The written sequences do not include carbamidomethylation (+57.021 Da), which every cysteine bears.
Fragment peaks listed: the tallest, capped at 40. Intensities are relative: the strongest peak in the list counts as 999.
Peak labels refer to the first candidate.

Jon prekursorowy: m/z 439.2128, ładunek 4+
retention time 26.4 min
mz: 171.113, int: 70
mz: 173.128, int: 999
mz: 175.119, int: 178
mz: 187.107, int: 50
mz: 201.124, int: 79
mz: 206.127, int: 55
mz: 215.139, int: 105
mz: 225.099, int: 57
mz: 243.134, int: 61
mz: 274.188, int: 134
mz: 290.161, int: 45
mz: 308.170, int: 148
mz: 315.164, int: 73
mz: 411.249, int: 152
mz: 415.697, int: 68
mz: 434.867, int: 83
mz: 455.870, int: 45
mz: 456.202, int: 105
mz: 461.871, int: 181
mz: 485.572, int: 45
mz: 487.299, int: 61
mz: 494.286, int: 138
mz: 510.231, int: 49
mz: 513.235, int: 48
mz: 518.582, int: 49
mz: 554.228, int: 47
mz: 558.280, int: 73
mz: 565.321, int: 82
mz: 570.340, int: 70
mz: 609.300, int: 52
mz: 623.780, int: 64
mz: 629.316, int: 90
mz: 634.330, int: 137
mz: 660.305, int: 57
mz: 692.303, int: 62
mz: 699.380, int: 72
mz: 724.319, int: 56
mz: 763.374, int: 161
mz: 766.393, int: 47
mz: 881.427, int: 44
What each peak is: 173.128 a2, 461.871 y12^3, 175.119 y1, 411.249 y3, 308.170 internal AVH, 494.286 y4-CH4SO, 274.188 y2, 629.316 y5, 565.321 y5-CH4SO, 201.124 b2, 315.164 y5^2, 558.280 y4, 171.113 internal VA, 415.697 y7^2, 623.780 y11^2, 692.303 y12^2, 660.305 y12-CH4SO^2, 225.099 internal HS, 206.127 y3^2, 518.582 y14^3, 766.393 y7-CH4SO, 881.427 y8-CH4SO
Candidates, best first:
* TVAVHSDVDSNAM[Oxidation]HVR (0.99)
Modifications: oxidation on M13 | Calculated mass: 1752.8213 Da | Bonds covered: 9 of 15 | Precursor neutral mass: 1752.822 Da | Order not fixed by the main ion series: T1-V2, A3-V4, S6-D9, S10-N11

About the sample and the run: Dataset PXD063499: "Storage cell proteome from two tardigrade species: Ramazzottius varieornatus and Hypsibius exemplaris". Species in the dataset: Ramazzottius varieornatus and Hypsibius exemplaris. Recorded for this sample: material: storage cells; treatment: starved 48 h. The protein sample was treated with trypsin for digestion. Instrument used: Orbitrap Exploris 480. Fragmentation used: HCD.